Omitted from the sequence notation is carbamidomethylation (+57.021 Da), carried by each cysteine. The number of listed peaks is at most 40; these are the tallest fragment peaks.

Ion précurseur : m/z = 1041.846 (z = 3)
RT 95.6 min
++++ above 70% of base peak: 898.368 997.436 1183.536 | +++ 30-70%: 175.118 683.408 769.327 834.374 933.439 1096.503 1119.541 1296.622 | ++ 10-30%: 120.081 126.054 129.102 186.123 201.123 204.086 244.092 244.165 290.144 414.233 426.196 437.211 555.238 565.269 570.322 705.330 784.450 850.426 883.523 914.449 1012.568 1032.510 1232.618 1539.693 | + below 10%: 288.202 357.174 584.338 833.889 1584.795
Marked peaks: y1 175.118, b7 683.408, b6 570.322, a2 129.102, y12^2+ 705.330, b9 883.523, Imm-F 120.081, b8 784.450, y4 565.269, b4 414.233, y2 290.144, y3 437.211, b10 1012.568
Candidate: VGKEGVITVEEGTGLEN[Deamidated]ELSVVEGMQFDR picked at isotope +1
Probability correct: 90%
Lower-ranked matches: nothing close
Mods: deamidation on N17 | Monoisotopic mass: 3121.5125 Da | Matched intensity: 25%

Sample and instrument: Proteolysis: trypsin. Analysis was carried out on Q Exactive HF.